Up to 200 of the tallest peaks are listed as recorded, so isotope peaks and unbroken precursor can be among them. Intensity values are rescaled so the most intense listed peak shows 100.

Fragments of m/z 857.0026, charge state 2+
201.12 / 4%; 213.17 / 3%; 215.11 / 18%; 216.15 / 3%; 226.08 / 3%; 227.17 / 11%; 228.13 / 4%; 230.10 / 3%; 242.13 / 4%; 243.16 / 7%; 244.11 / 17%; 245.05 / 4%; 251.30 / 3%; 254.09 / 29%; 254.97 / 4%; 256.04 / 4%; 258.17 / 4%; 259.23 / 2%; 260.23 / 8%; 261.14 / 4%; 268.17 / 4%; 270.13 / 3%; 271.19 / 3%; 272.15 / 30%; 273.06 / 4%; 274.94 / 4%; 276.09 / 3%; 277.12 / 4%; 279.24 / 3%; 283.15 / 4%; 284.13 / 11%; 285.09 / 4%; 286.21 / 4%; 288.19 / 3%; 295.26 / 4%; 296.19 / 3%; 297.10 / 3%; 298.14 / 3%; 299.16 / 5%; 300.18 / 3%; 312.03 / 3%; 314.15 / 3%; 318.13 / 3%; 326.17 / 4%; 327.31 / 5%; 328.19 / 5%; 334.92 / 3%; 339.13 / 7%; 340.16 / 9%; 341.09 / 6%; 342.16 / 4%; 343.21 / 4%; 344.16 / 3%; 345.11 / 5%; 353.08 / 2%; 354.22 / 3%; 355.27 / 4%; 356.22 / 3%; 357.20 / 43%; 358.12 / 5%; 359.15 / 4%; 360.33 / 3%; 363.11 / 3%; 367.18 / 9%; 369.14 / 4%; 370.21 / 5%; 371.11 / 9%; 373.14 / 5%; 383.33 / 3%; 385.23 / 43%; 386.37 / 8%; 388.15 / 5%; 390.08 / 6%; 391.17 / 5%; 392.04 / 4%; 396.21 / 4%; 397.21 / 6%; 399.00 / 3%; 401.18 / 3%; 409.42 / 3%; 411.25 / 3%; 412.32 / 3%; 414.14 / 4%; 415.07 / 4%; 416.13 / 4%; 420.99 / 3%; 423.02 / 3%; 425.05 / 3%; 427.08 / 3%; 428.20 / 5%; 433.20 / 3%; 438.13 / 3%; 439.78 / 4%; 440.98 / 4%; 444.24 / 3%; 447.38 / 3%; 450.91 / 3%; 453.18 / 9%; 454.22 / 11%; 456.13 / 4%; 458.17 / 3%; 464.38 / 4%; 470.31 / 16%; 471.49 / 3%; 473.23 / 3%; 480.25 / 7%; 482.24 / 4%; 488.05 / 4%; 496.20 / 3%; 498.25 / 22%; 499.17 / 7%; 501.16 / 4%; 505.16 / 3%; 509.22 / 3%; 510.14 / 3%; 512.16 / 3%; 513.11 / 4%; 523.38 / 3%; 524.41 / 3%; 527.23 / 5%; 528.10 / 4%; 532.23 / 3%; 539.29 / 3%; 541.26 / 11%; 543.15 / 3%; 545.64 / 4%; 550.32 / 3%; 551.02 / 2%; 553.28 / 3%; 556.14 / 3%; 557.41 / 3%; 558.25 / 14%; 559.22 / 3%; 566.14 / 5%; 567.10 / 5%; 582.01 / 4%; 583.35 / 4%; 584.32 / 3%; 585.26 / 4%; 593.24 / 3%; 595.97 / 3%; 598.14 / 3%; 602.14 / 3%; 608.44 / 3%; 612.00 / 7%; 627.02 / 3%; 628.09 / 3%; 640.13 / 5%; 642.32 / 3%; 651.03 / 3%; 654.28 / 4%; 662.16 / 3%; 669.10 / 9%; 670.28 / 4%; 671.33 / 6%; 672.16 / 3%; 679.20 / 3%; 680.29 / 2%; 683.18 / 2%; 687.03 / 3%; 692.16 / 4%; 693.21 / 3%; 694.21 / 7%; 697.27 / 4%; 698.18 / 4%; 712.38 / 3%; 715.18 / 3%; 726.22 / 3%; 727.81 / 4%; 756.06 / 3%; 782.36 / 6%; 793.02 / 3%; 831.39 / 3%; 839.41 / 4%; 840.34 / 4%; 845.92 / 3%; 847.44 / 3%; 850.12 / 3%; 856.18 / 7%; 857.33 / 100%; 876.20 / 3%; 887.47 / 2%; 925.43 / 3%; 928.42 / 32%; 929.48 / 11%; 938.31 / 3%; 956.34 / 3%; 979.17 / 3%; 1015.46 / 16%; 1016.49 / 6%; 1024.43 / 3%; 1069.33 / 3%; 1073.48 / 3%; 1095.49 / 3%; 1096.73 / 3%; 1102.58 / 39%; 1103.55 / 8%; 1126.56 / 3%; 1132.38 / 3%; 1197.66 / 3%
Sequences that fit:
  ITGIILSSPC[+57.0215]LGLQIK [confident]
Modified residues: carbamidomethylation on C10 | Monoisotopic mass: 1711.9906 Da | Mass error: +0.0 ppm | From protein: Phospholipase YtpA (ytpA, O34705) | Location: 106-121 | Taxon: Bacillus subtilis | Observed mass: 1711.991 Da
Assignments: {"215.11": "b2+", "242.13": "y2-H2O+", "244.11": "a3+", "254.09": "b3-H2O+", "260.23": "y2+", "272.15": "b3+", "357.20": "a4+", "367.18": "b4-H2O+", "370.21": "y3-H2O+", "385.23": "b4+", "386.37": "b4+ isotope", "388.15": "y3+", "470.31": "a5+", "480.25": "b5-H2O+", "498.25": "b5+", "499.17": "b5+ isotope", "501.16": "y4+", "558.25": "y5+", "559.22": "y5+ isotope", "583.35": "a6+", "671.33": "y6+", "672.16": "y6+ isotope", "831.39": "y7+", "928.42": "y8+", "929.48": "y8+ isotope", "1015.46": "y9+", "1016.49": "y9+ isotope", "1024.43": "b10-H2O+", "1102.58": "y10+", "1103.55": "y10+ isotope", "1197.66": "y11-H2O+"}

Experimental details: Sample organism: Bacillus subtilis subsp. subtilis NCIB 3610 = ATCC 6051 = DSM 10. Sample conditions: strain: NCIB 3610; material: pellicle biofilm cells; time: 28 h. Protease: trypsin. The data were collected using HCD fragmentation. Fragment tolerance: 0.5 m/z.